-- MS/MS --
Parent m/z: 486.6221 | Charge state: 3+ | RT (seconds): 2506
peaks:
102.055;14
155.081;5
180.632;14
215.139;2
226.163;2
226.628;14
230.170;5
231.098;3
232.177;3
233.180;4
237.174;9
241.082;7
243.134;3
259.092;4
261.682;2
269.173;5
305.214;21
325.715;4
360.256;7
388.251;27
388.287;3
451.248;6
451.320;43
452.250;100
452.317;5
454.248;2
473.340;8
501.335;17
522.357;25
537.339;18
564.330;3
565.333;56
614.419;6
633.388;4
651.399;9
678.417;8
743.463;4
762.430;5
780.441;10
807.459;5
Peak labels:
y1 +K(tmtpro): 451.320
y1(2+): 226.163
y2 +A: 522.357
y2(2+): 261.682
y3 +E: 651.399
y4 +E: 780.441
b1 +(tmtpro)-M(ox): 452.250
b2 +I: 565.333
b3 +I: 678.417
b4 +E: 807.459
y3-H2O: 633.388
y4-H2O: 762.430
b2-CH4SO: 501.335
b3-CH4SO: 614.419
b4-CH4SO: 743.463
a2: 537.339
int. IE-CO: 215.139
int. EE-CO: 231.098
int. EE-H2O: 241.082
int. IE: 243.134
int. EE: 259.092
immonium E: 102.055
cleaved tag: 305.214
Rank 1: (tmtpro)-M(ox)IIEEAK(tmtpro)
Probability correct: 60%
Alternative assignments: (tmtpro)-M(ox)LLEEAK(tmtpro) 40%
Neutral mass: 1456.844 Da

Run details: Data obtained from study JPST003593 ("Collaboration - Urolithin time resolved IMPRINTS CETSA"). In terms of species, the sample is from Homo sapiens. The sample: strain: HEK293; material: cells; fraction: 8. Digestion of the proteins employed trypsin. MS/MS on Q Exactive, fragmentation by HCD.